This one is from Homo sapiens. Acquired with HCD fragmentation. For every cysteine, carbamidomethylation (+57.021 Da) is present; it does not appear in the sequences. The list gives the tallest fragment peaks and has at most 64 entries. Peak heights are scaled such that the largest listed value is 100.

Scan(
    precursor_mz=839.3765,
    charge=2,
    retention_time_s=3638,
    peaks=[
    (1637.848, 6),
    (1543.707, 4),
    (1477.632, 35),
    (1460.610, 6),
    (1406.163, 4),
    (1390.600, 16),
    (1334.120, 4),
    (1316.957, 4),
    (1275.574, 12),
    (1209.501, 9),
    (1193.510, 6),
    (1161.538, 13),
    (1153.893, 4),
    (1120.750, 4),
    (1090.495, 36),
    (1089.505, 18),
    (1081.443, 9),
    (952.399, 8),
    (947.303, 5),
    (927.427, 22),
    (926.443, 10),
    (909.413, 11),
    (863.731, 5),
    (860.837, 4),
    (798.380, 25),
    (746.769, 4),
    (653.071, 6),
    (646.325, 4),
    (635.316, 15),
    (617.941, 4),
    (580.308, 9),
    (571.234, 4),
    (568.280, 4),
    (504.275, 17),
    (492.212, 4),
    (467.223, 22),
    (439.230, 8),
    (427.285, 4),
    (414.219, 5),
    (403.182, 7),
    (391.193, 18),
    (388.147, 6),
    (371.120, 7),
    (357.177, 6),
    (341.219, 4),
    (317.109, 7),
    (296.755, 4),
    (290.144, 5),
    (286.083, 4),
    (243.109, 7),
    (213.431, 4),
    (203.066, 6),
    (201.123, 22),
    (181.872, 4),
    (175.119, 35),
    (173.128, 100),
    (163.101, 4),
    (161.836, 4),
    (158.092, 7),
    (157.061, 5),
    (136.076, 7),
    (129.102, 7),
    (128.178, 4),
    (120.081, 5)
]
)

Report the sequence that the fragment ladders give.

The precursor's neutral mass is 1676.738 Da, given m/z 839.3765 and charge 2+.

y series, read from the C-terminus, starting from water plus a proton (19.018):
y1 175.119: +156.101 = R
y2 290.144: +115.025 = D
y3 391.193: +101.049 = T
y4 504.275: +113.082 = L/I
y5 635.316: +131.041 = M
y6 798.380: +163.064 = Y
y7 927.427: +129.047 = perhaps E
y8 1090.495: +163.068 = Y
y9 1161.538: +71.043 = A
y10 1275.574: +114.036 = N
y11 1390.600: +115.026 = D
y12 1477.632: +87.032 = S
Whole peptide (MH+) minus the last y ion: 200.11 = a gap that could be L/I + S, or T + V

b series, N-terminal residue first, counted from a proton (1.007):
b2 201.123: +200.116 = a gap that could be L/I + S, or T + V
b4 403.182: +202.059 = a gap that could be A + M, or D + S

Together the steps give (200.116 Da)SDNAY(129.047 Da)YMLTDR, with each open stretch written as its mass. Read L as L or I.

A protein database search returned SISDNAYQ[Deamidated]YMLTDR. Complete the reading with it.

200.116 = SI (calculated 200.116)
129.047 = Q[Deamidated] (calculated 129.043)
Its calculated mass is 1676.735 Da, and the precursor gives 1676.738.

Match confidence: fairly high, 90%
Close rivals: SISDN[Deamidated]AYQYMLTDR, very low, 5%
Fragment assignments under the best match: 136.08 [Imm-Y]; 158.09 [y1-NH3]; 173.13 [a2]; 175.12 [y1]; 201.12 [b2]; 203.07 [internal-SD]; 290.14 [y2]; 317.11 [internal-SDN]; 388.15 [internal-SDNA]; 391.19 [y3]; 403.18 [b4]; 504.28 [y4]; 571.23 [b6-NH3]; 635.32 [y5]; 798.38 [y6]; 909.41 [y7-H2O]; 927.43 [y7]; 1090.50 [y8]; 1161.54 [y9]; 1275.57 [y10]; 1390.60 [y11]; 1460.61 [y12-NH3]; 1477.63 [y12]